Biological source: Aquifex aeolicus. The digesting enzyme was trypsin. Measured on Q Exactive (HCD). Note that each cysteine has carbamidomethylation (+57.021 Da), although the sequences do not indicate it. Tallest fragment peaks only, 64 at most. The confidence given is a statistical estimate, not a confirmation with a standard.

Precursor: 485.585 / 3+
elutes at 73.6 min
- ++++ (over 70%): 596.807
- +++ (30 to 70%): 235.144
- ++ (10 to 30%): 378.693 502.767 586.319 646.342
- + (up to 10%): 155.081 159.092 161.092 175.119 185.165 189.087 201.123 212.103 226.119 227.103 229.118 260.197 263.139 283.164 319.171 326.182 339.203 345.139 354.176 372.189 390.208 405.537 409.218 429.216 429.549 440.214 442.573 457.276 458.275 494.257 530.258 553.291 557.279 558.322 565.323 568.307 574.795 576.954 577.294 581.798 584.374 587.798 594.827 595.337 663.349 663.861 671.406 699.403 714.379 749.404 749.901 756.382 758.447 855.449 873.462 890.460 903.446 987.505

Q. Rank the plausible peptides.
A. YVSTPNLDRFSR
P(correct): 0.99

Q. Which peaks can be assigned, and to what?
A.
  175.119 y1
  409.218 y3
  565.323 y4
  283.164 y4^2+
  502.767 y8^2+
  553.291 y9^2+
  596.807 y10^2+
  646.342 y11^2+
  263.139 b2
  987.505 y8-NH3
  494.257 y8-NH3^2+
  587.798 y10-H2O^2+
  530.258 b5-H2O
  235.144 a2
  161.092 int ST-CO
  189.087 int ST
  201.123 int LD-CO
  212.103 int PN
  229.118 int LD
  440.214 int PNLD
Apparently also in the isolation window: KLSEGAISSVPQLK, 3+, precursor 486.28. Ions: y2 260.197, y5 584.374, b6 586.319, y6 671.406, b7 699.403, b9 873.462